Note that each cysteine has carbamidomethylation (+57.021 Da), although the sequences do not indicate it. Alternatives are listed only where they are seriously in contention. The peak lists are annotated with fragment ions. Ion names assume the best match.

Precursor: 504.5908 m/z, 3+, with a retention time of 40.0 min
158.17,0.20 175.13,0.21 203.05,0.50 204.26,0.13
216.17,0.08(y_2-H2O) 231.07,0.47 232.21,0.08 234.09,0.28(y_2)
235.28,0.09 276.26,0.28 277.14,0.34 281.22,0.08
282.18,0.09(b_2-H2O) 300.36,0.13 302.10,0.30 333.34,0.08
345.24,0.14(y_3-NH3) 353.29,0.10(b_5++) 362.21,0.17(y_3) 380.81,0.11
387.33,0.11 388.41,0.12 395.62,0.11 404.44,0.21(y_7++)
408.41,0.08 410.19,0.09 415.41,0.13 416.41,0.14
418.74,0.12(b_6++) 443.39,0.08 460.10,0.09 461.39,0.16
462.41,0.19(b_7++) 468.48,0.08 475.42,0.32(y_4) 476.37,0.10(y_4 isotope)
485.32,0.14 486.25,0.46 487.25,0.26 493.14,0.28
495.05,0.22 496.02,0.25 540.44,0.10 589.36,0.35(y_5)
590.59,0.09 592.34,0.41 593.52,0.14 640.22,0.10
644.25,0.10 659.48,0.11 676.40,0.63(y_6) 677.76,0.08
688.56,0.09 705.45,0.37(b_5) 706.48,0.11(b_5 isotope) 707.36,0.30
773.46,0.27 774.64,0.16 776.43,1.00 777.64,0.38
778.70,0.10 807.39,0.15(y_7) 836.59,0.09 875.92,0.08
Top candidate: K[Carbamyl]KEFEMSNLQSK (confidence 50%); KK[Carbamyl]EFEMSNLQSK (confidence 25%); [Carbamyl]-KKEFEMSNLQSK (confidence 15%)

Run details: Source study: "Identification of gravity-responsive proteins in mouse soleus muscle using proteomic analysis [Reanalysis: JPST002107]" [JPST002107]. The sample was obtained from Mus musculus. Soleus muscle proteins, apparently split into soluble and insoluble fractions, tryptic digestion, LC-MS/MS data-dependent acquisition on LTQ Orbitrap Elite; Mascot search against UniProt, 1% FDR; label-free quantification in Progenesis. The digestion used trypsin. Fragmentation was carried out by CID, with LTQ Orbitrap Elite as the instrument. Fragment masses are of low resolution, good to about 0.5 m/z.